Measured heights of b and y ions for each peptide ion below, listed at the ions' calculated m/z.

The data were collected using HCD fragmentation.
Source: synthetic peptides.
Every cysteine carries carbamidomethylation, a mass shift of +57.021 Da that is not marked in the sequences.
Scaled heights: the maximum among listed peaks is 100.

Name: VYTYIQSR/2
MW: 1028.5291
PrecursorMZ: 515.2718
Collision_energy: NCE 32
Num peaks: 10
175.12 3 y1
262.15 5 y2
263.14 17 b2
364.19 4 b3
390.21 11 y3
503.29 26 y4
666.36 31 y5
767.40 100 y6
768.39 28 b6
930.47 20 y7

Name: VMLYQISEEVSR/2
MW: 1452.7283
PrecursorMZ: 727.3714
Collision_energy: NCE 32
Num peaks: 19
175.12 10 y1
231.12 100 b2
262.15 10 y2
344.20 36 b3
353.67 2 y6 2+
361.22 11 y3
474.24 1 y8 2+
490.26 12 y4
507.26 4 b4
555.77 2 y9 2+
619.30 12 y5
635.32 3 b5
706.34 86 y6
819.42 80 y7
947.48 72 y8
1093.52 5 b9
1110.54 79 y9
1223.63 46 y10
1354.67 4 y11

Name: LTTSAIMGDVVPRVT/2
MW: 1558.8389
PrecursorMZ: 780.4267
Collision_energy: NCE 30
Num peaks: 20
120.07 5 y1
215.14 16 b2
316.19 2 b3
375.24 4 y3
403.22 3 b4
472.29 83 y4
474.26 22 b5
571.36 24 y5
587.34 7 b6
670.42 31 y6
673.36 2 y13 2+
718.38 2 b7
785.45 14 y7
842.47 85 y8
890.43 3 b9
973.51 100 y9
1086.60 46 y10
1157.63 13 y11
1244.67 13 y12
1345.71 11 y13

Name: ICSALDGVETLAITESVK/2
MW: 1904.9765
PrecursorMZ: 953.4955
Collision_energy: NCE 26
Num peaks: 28
147.11 4 y1
246.18 3 y2
274.12 59 b2
333.21 12 y3
361.15 19 b3
432.19 49 b4
462.26 7 y4
545.28 23 b5
563.30 45 y5
660.30 32 b6
676.39 20 y6
717.32 3 b7
747.42 39 y7
816.39 30 b8
816.94 3 y16 2+
860.51 16 y8
896.95 10 y17 2+
961.56 36 y9
1090.60 100 y10
1159.57 3 b11
1189.67 16 y11
1230.60 6 b12
1246.69 68 y12
1343.69 4 b13
1361.72 78 y13
1474.80 28 y14
1545.84 13 y15
1632.87 26 y16

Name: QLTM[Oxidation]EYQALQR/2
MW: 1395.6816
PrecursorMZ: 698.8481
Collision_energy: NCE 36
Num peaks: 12
175.12 40 y1
242.15 20 b2
303.18 26 y2
343.20 6 b3
416.26 27 y3
487.30 52 y4
578.28 1 y9 2+
615.36 65 y5
778.42 100 y6
907.46 86 y7
1054.50 12 y8
1155.55 18 y9

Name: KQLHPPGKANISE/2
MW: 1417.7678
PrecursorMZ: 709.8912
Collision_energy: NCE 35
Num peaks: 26
148.06 5 y1
235.09 13 y2
257.16 5 b2
348.18 2 y3
370.24 13 b3
408.22 2 y8 2+
443.77 2 b8 2+
456.74 4 y9 2+
507.30 91 b4
525.27 3 y10 2+
536.31 18 b10 2+
581.81 1 y11 2+
592.85 14 b11 2+
604.36 5 b5
636.36 7 b12 2+
645.84 2 y12 2+
718.37 6 y7
758.43 2 b7
815.43 18 y8
886.53 3 b8
912.48 100 y9
957.56 3 b9
1049.54 7 y10
1071.61 5 b10
1162.62 3 y11
1184.69 1 b11

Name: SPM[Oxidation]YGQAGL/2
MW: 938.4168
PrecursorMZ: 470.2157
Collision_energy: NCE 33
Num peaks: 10
132.10 100 y1
185.09 4 b2
189.12 83 y2
260.16 9 y3
332.13 14 b3
495.19 19 b4
552.21 24 b5
680.27 60 b6
751.31 4 b7
808.33 6 b8

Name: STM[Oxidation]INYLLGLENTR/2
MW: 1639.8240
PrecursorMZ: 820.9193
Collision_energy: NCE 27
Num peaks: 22
175.12 4 y1
189.09 2 b2
276.17 4 y2
336.12 30 b3
390.21 11 y3
449.21 12 b4
519.25 24 y4
563.25 8 b5
632.34 11 y5
689.36 100 y6
726.31 14 b6
726.88 4 y12 2+
802.44 70 y7
839.40 9 b7
915.53 54 y8
952.48 5 b8
1009.50 2 b9
1078.59 35 y9
1122.59 2 b10
1192.63 55 y10
1305.72 22 y11
1452.75 2 y12

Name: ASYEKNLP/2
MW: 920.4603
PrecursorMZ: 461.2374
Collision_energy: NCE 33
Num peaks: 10
116.07 2 y1
159.08 40 b2
382.20 11 y6 2+
425.72 3 y7 2+
451.18 2 b4
471.29 44 y4
579.28 5 b5
600.34 100 y5
763.40 86 y6
850.43 48 y7

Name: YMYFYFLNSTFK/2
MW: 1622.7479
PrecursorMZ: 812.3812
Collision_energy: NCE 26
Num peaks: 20
147.11 6 y1
294.18 9 y2
295.11 100 b2
395.23 9 y3
458.17 52 b3
482.26 15 y4
510.26 4 y8 2+
596.30 25 y5
605.24 16 b4
665.33 14 y10 2+
709.39 32 y6
730.85 1 y11 2+
768.31 5 b5
856.46 70 y7
915.37 2 b6
1019.52 99 y8
1028.46 1 b7
1166.59 75 y9
1329.65 88 y10
1460.69 5 y11

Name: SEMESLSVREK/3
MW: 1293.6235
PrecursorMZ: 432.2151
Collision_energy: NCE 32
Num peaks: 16
147.11 17 y1
217.08 72 b2
276.16 3 y2
309.68 12 y5 2+
348.12 22 b3
366.22 10 y6 2+
409.74 26 y7 2+
432.26 42 y3
474.26 21 y8 2+
531.32 21 y4
539.78 26 y9 2+
604.30 2 y10 2+
618.36 100 y5
731.44 29 y6
818.47 82 y7
947.52 29 y8

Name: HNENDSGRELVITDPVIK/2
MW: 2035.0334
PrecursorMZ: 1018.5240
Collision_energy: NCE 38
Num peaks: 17
147.11 50 y1
252.11 45 b2
260.20 76 y2
359.27 11 y3
381.15 10 b3
456.32 100 y4
495.19 5 b4
520.21 4 b9 2+
576.76 33 b10 2+
610.22 19 b5
626.29 47 b11 2+
682.83 23 b12 2+
733.36 4 b13 2+
790.87 66 b14 2+
839.40 20 b15 2+
1251.57 12 b11
1580.73 37 b14